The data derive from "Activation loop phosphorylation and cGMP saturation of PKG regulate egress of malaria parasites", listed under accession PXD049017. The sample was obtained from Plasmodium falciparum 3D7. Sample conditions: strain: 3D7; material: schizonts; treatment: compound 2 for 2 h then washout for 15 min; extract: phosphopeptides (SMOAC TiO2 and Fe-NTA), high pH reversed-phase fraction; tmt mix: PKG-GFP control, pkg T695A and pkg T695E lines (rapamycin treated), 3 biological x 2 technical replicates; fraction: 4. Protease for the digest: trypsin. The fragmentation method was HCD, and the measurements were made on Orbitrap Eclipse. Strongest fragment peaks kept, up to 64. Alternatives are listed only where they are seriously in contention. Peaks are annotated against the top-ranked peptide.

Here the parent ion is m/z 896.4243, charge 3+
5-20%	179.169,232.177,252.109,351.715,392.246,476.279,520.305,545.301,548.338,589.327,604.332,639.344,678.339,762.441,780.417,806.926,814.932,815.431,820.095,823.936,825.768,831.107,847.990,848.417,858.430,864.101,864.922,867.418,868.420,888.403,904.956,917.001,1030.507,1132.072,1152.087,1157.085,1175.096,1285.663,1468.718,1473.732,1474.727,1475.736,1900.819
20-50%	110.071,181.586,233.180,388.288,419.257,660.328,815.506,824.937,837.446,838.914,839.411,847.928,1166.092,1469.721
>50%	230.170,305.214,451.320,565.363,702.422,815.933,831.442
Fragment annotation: H immonium = 110.071, whole tag = 305.214, y3++ = 351.715, b1+ = 419.257, y1+ = 451.320, b2+ = 476.279, b3-H3PO4+ = 545.301, y2-NH3+ = 548.338, y2+ = 565.363, b6-H3PO4++ = 604.332, b4-H3PO4+ = 660.328, y3+ = 702.422, y4+ = 815.506
Peptide call: [+304.2071]-NGS[+79.9663]DK[+304.2071]DS[+79.9663]GNNDIHNK[+304.2071] (confidence 0.99)
Modified residues: a TMTpro tag on the N-terminus, phosphorylation on S3, a TMTpro tag on K5, phosphorylation on S7 and a TMTpro tag on K15; Chemical formula: C86[13C]21H176N26[15N]6O43P2; Monoisotopic mass: 2686.2571 Da; Bond coverage: 6 of 14; Protein: carnosine N-methyltransferase (PF3D7_0309300, O77329); Neutral mass: 2686.251 Da; Residues whose order the peaks leave open: S3-D11